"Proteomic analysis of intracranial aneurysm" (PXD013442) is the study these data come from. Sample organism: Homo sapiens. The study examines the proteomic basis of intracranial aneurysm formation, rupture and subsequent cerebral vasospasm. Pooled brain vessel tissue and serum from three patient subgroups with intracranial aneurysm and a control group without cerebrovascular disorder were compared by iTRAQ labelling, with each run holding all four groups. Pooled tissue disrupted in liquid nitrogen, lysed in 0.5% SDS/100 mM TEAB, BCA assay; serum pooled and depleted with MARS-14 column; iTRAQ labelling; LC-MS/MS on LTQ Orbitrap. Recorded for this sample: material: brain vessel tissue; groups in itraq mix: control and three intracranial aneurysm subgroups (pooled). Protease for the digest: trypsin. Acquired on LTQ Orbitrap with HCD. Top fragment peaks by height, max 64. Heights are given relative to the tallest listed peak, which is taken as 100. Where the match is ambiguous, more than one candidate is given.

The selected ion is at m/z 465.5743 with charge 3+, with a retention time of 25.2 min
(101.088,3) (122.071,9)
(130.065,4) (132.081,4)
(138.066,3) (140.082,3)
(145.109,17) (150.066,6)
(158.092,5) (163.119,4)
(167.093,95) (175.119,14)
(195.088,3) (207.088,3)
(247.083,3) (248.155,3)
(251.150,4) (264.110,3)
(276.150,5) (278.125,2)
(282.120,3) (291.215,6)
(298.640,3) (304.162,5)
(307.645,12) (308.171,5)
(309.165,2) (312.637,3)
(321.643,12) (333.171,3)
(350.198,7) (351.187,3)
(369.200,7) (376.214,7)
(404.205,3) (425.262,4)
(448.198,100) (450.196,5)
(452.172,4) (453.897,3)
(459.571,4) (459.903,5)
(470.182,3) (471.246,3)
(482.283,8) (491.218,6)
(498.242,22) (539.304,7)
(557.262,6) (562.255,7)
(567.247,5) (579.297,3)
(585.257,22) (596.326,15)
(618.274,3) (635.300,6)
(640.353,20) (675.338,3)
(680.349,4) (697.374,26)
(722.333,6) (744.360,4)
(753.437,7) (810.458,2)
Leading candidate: (+144.10)-MGDHLTNLH(+57.02)R, 90%
Mods: an iTRAQ 4-plex tag on the N-terminus and carbamidomethylation on H9 | Formula: C55[13C]3H95N20[15N]O17S | Monoisotopic mass: 1393.7007 Da | Precursor error: +0.3 ppm | Intensity explained: 44% | Cleavages seen: 9 of 9 | Source protein: Ferritin light chain (FTL, P02792) | Residues: 145-154 | Protein's organism: Homo sapiens | Precursor neutral mass: 1393.701 Da | Order not fixed by the main ion series: none
Assignments: 175.119 y1 | 369.200 y2 | 482.283 y3 | 596.326 y4 | 697.374 y5 | 810.458 y6 | 276.150 b1 | 333.171 b2 | 448.198 b3 | 585.257 b4 | 158.092 y1-NH3 | 351.187 y2-H2O | 579.297 y4-NH3 | 680.349 y5-NH3 | 567.247 b4-H2O | 248.155 a1 | 557.262 a4 | 459.571 precursor-H2O³⁺ | 459.903 precursor-NH3³⁺ | 145.109 whole tag